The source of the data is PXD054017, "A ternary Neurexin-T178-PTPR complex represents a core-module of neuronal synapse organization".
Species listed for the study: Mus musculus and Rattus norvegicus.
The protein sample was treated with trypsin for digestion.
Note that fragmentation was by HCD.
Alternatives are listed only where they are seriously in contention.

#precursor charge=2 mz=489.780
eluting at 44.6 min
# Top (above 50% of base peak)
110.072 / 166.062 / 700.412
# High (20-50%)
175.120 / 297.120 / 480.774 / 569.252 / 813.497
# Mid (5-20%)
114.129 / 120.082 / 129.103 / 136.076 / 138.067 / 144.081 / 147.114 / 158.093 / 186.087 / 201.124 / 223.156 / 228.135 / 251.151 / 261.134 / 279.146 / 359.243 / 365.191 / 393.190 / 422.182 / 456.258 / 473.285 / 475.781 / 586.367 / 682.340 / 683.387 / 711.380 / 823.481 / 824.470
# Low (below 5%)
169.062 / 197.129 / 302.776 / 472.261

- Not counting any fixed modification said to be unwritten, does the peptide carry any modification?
  Yes, it has formylation on the N-terminus.

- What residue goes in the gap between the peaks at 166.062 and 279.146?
  Gap of 113.084 observed, consistent with residue mass 113.084 for leucine or isoleucine (L/I).

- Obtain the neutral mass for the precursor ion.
  977.545 Da, obtained as 2 × (m/z − 1.00728).

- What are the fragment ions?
  m/z 110.07: imm(H)
m/z 138.07: a1
m/z 158.09: y1-NH3
m/z 166.06: b1
m/z 175.12: y1
m/z 186.09: NA internal
m/z 228.14: LN internal
m/z 251.15: a2
m/z 261.13: b2-H2O
m/z 279.15: b2
m/z 359.24: y3
m/z 365.19: a3
m/z 393.19: b3
m/z 456.26: y4-NH3
m/z 473.29: y4
m/z 480.77: p-H2O^2
m/z 586.37: y5
m/z 683.39: y6-NH3
m/z 700.41: y6
m/z 813.50: y7

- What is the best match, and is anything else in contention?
  1. (+27.99)-HLNINAIR: fairly high, 90%

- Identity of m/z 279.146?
  The ion b2 gives the peak at m/z 279.146; it corresponds to the first 2 residues (HL), charge 1+.

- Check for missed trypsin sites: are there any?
  Zero missed sites.

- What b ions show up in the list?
  b1, b2 and b3.

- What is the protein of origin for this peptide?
  Leucine-rich repeat and immunoglobulin-like domain-containing nogo receptor-interacting protein 1 (Lingo1, Q9D1T0, Mus musculus), residues 218 to 225 (shared; other genes: 1).